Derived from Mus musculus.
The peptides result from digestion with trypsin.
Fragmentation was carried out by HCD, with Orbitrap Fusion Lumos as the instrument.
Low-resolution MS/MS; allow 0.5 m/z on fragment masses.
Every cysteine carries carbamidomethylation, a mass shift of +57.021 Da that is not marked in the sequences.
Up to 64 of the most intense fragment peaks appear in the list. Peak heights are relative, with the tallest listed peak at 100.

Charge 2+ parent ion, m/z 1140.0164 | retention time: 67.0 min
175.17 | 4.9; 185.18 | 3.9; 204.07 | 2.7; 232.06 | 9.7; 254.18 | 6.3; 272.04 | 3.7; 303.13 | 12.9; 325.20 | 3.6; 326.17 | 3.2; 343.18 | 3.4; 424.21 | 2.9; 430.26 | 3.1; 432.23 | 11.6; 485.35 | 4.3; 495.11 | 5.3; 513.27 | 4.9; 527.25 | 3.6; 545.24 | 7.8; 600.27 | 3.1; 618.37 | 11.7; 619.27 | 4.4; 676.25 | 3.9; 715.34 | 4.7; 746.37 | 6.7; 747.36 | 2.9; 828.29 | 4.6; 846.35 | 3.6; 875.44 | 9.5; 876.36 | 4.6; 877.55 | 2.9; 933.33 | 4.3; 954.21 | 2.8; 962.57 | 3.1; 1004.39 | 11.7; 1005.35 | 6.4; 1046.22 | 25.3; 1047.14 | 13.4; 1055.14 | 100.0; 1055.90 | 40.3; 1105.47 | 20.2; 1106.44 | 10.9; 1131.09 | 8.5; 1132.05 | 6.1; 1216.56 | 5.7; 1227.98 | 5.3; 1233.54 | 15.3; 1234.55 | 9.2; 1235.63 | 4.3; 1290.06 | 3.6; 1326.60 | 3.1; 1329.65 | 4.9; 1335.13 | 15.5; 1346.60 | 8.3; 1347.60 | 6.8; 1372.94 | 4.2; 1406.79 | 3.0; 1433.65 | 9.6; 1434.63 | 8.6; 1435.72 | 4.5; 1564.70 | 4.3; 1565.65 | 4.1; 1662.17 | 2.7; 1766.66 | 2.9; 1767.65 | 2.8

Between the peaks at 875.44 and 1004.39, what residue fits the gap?
For a gap of 128.95, the match is glutamate (E), with residue mass 129.04.

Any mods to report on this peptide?
No modification to report.

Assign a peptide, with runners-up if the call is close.
GLPSSASDMSLQTEEQWEAGR
Chance of being right: 0.99

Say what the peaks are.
{"y1": 175.17, "y2": 232.06, "y3": 303.13, "b5-H2O": 424.21, "y4": 432.23, "a6": 485.35, "b6-H2O": 495.11, "b6": 513.27, "y5": 618.37, "y5 13C": 619.27, "b8": 715.34, "y6": 746.37, "y6 13C": 747.36, "b9-H2O": 828.29, "b9": 846.35, "y7": 875.44, "y7 13C": 876.36, "b10": 933.33, "y8": 1004.39, "y8 13C": 1005.35, "y19(2+)": 1055.14, "y9": 1105.47, "y9 13C": 1106.44, "parent-H2O(2+)": 1131.09, "y10-NH3": 1216.56, "y10": 1233.54, "y10 13C": 1234.55, "y11-NH3": 1329.65, "y11": 1346.60, "y11 13C": 1347.60, "y12": 1433.65, "y12 13C": 1434.63, "y13": 1564.70, "y13 13C": 1565.65, "y15": 1766.66, "y15 13C": 1767.65}

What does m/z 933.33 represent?
The signal at m/z 933.33 is annotated b10: the first 10 residues (GLPSSASDMS), charge 1+.